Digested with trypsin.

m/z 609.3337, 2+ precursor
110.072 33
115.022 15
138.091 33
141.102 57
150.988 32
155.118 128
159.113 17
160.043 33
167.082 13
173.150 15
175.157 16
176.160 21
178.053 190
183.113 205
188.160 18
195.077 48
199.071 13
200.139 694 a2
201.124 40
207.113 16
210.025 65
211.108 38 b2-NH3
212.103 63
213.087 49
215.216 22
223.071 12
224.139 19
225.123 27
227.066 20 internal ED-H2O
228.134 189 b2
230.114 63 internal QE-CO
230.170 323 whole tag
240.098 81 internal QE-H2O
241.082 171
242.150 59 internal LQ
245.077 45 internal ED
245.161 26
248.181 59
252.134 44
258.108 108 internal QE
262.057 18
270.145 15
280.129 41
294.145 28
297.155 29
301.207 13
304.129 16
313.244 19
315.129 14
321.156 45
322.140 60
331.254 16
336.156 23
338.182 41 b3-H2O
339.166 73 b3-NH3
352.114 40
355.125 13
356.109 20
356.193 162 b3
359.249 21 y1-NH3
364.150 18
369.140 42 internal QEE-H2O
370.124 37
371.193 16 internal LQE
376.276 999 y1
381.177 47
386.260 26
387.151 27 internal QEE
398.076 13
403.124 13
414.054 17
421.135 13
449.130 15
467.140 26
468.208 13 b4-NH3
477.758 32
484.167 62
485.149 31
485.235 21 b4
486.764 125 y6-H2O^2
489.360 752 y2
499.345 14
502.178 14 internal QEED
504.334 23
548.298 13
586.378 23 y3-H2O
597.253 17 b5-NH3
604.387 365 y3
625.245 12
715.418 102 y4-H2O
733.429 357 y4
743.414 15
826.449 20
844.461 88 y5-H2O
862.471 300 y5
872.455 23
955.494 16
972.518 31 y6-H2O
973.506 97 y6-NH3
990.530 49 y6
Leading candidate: NLQEEDIK[+229.1629] 0.99
Modifications: a TMT 6/10/11-plex tag on K8
Calculated mass: 1216.6502 Da
Precursor error: +2.2 ppm
Explained intensity: 69%
Bonds covered: 6 of 7
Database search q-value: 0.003
Precursor neutral mass: 1216.653 Da
Residues the ladder does not order: N1-L2